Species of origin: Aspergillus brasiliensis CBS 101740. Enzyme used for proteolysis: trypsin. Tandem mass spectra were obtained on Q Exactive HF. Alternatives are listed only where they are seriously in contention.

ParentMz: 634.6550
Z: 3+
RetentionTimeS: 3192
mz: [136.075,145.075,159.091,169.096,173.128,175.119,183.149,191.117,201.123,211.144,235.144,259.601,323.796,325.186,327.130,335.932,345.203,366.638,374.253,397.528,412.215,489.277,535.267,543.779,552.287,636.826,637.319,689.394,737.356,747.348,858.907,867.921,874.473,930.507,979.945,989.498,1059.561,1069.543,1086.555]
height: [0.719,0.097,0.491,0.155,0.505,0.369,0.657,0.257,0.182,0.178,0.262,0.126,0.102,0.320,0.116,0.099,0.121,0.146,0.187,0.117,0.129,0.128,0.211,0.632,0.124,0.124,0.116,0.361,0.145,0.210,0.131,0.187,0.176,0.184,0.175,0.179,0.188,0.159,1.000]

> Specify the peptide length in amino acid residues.
Length: 17 residues.

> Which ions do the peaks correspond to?
mz,ion
175.119,y1 +R
374.253,y3 +KA
489.277,y4 +D
689.394,y6 +SL
345.203,y6^2
874.473,y8 +NA
989.498,y9 +D
1086.555,y10 +P
543.779,y10^2
636.826,y11^2 +W
737.356,y13^2 +NS
535.267,y10-17^2
191.117,a2
169.096,internal AP
173.128,internal SL-28
183.149,internal PL-28
201.123,internal SL
211.144,internal PL
325.186,internal PLN
327.130,internal PDN
159.091,imm. W

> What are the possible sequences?
FAPLNSWPDNASLDKAR
ID confidence: almost certain, 99%

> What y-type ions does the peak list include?
y1, y3, y4, y6, y8, y9, y10, y11 and y13.